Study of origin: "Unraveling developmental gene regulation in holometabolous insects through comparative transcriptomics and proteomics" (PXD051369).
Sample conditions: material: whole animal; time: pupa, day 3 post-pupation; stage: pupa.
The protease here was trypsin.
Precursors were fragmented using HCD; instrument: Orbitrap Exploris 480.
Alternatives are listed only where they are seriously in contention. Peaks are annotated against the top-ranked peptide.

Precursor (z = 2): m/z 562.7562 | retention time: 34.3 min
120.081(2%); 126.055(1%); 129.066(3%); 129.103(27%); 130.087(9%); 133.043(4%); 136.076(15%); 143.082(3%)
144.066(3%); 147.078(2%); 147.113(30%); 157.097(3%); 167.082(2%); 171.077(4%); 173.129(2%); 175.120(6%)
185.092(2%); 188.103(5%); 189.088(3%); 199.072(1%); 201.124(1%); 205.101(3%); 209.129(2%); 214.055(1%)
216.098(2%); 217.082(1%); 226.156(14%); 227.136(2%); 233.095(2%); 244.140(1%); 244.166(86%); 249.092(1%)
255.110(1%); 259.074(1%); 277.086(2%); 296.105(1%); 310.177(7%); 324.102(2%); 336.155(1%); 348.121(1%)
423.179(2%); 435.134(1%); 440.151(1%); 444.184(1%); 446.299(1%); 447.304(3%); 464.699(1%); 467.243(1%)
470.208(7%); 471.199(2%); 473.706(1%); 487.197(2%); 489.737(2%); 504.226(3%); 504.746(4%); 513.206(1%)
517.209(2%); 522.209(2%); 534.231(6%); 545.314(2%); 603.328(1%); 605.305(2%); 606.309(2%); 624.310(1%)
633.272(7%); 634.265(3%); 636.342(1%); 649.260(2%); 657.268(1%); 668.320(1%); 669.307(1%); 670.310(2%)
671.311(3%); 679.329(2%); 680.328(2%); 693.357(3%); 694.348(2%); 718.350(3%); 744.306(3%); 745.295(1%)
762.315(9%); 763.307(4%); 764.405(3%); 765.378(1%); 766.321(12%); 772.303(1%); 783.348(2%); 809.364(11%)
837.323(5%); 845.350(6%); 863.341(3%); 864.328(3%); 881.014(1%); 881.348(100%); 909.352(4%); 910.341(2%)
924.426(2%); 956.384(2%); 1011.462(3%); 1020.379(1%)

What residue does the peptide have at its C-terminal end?
Lysine, written K.

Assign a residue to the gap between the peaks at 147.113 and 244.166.
The residue matching the gap of 97.053 is proline (P), residue mass 97.053.

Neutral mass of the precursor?
M = (m/z − 1.00728) × 2 = 1123.498 Da.

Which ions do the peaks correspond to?
147.113,y1
244.166,y2
233.095,b2
348.121,b3
504.226,b4
766.321,b6
881.348,b7
129.103,y1-H2O
130.087,y1-NH3
226.156,y2-H2O
487.197,b4-NH3
634.265,b5-NH3
863.341,b7-H2O
864.328,b7-NH3
205.101,a2
534.231,internal DRFD
120.081,Imm-F

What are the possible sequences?
TMDRFDDPK, secure
Probably mixed in: NTM(+15.99)EYC(+57.02)YK (2+), giving b2 216.098, y2 310.177, y3 470.208, y4 633.272, y5 762.315, y6 909.352